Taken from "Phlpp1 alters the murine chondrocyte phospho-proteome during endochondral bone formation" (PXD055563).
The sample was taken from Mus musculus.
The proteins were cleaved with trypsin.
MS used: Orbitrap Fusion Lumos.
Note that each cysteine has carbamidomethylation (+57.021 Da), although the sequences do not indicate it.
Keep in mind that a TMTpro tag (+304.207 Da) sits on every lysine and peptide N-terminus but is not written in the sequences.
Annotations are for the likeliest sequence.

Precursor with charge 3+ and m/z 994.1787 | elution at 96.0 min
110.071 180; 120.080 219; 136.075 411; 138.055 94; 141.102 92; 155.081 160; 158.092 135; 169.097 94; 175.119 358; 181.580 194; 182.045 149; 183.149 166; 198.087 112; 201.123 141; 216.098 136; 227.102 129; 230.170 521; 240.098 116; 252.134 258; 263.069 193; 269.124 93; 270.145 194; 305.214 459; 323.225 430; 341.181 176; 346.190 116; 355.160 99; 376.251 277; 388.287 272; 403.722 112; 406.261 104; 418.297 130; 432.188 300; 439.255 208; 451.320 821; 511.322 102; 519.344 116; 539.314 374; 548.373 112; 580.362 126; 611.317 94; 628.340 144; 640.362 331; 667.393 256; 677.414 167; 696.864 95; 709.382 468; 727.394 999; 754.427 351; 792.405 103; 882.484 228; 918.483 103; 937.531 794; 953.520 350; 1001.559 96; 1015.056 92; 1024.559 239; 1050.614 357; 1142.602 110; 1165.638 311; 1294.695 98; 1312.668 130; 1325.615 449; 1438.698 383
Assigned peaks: y1 +K at 451.320, y2 +E at 580.362, y3 +S at 667.393, y4 +S at 754.427, y5 +Q at 882.484, y6 +A at 953.520, y7 +A at 1024.559, b1 +A at 376.251, b2 +Y at 539.314, b3 +T at 640.362, b4 +S at 727.394, b6 +PL at 937.531, b7 +I at 1050.614, b8 +D at 1165.638, b9 +M[Oxidation] at 1312.668, b4-18 at 709.382, a2 at 511.322, int. PA-28 at 141.102, int. PA at 169.097, int. QS-18 at 198.087, int. QS at 216.098, int. PAT-18 at 252.134, int. DM[Oxidation] at 263.069, int. PAT at 270.145, int. PATA at 341.181, int. PLID at 439.255, F immonium at 120.080, Y immonium at 136.075, cleaved tag at 305.214
Peptide call: AYTSPLIDM[Oxidation]FNNPATAAQSSEK
Posterior probability: 0.99
Intensity explained: 60%; Protein's organism: Mus musculus; Precursor neutral mass: 2979.514 Da; Order taken from the database: P5-L6, F10-T15